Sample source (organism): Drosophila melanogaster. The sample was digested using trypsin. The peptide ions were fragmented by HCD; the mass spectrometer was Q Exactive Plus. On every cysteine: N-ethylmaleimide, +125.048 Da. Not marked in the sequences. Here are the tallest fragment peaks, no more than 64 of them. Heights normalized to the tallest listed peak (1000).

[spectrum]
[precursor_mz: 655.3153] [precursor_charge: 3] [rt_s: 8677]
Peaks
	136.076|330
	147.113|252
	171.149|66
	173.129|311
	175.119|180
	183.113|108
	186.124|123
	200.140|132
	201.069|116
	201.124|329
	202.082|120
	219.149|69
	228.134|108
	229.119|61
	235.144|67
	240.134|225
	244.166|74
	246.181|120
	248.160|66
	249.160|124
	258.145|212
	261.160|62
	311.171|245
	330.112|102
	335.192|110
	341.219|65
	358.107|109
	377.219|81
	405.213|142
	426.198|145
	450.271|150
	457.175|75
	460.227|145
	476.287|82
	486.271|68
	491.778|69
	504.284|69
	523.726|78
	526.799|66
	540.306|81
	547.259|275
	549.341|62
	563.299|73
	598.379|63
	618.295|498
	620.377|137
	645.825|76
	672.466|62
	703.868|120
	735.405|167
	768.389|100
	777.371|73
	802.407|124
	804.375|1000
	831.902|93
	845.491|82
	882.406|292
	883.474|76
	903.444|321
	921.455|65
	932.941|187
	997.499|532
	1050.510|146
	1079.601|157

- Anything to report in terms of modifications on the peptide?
  None to report.

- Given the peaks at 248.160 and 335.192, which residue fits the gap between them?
  Taking the difference yields 87.032, in agreement with serine (S), residue mass 87.032.

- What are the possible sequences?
  VTCEVCPHHLFLSTK [99%]

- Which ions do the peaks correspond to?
  b2 201.124, a2 173.129, y1 147.113, y14^2 932.941, y9 1079.601, y11^2 703.868, y3 335.192, b2-18 183.113, y12^2 768.389, y7 845.491, y9^2 540.306, y10-17^2 645.825, int CEV 457.175, y8^2 491.778, y2 248.160

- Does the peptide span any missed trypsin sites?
  None.

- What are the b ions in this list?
  b2.

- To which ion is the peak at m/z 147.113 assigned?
  At m/z 147.113 the ion is y1, which denotes the last residue (K), charge 1+.